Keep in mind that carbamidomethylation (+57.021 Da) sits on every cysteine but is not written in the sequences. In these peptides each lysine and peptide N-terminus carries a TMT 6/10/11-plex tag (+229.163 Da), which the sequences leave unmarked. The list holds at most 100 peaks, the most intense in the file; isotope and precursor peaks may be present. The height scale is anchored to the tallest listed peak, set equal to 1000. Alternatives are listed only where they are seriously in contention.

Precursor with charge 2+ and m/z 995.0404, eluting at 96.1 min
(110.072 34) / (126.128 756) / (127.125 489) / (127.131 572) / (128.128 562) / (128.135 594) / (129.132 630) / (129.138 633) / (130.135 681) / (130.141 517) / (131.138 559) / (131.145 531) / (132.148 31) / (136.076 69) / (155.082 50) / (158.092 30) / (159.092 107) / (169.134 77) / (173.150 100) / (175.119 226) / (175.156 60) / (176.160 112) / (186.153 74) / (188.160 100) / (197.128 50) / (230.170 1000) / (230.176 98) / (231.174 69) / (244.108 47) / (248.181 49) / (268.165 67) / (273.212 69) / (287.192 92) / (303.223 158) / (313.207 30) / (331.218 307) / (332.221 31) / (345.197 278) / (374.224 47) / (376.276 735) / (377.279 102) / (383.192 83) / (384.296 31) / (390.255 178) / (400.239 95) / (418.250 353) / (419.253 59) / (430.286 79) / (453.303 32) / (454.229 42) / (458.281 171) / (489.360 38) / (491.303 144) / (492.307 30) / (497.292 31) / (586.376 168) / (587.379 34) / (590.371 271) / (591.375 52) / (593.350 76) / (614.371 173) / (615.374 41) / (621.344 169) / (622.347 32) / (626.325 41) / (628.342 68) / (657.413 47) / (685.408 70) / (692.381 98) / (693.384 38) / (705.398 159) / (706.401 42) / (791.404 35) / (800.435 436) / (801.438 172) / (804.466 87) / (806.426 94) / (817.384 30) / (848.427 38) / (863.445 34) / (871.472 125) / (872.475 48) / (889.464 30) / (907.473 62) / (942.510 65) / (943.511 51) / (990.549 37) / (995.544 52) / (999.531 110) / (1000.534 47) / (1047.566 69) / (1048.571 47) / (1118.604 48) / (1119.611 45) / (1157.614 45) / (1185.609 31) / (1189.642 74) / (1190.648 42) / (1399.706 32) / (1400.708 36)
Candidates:
- TSPVADAAGWVDVDK [confident, 99%]
Chemical formula: C83[13C]8H143N19[15N]2O28
Theoretical neutral mass: 1988.0621 Da
Precursor mass error: +2.1 ppm
Matched intensity: 82%
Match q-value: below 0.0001
From protein: Sulfide:quinone oxidoreductase, mitochondrial (SQOR, Q9Y6N5)
Stretches of unproven order: P3-V4
Peak assignments: reporter (126.128) | reporter (127.125) | reporter (127.131) | reporter (128.128) | reporter (128.135) | reporter (129.132) | reporter (129.138) | reporter (130.135) | reporter (130.141) | reporter (131.138) | reporter (131.145) | reporter 13C (132.148) | imm(W) (159.092) | int. PV-CO (169.134) | int. PV (197.128) | cleaved tag (230.170) | cleaved tag 13C (231.174) | int. GW (244.108) | int. PVA (268.165) | a1 (303.223) | b1 (331.218) | b1 13C (332.221) | y1 (376.276) | y1 13C (377.279) | int. PVAD (383.192) | a2 (390.255) | b2-H2O (400.239) | b2 (418.250) | b2 13C (419.253) | int. PVADA (454.229) | y2 (491.303) | y2 13C (492.307) | b3-H2O (497.292) | a4 (586.376) | a4 13C (587.379) | y3 (590.371) | y3 13C (591.375) | b4 (614.371) | b4 13C (615.374) | a5 (657.413) | b5 (685.408) | y4 (705.398) | y4 13C (706.401) | b6 (800.435) | b6 13C (801.438) | y5 (804.466) | b7 (871.472) | b7 13C (872.475) | b8 (942.510) | b8 13C (943.511) | y6 (990.549) | b9 (999.531) | b9 13C (1000.534) | y7 (1047.566) | y7 13C (1048.571) | y8 (1118.604) | y8 13C (1119.611) | a10 (1157.614) | b10 (1185.609) | y9 (1189.642) | y9 13C (1190.648) | b12 (1399.706) | b12 13C (1400.708)

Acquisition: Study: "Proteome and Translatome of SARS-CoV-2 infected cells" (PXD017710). Taxon: Homo sapiens. Conditions of this sample: run type: fraction series; material: cells; fraction: 4. For digestion, trypsin was used. Mass spectrometer Q Exactive HF, fragmentation HCD.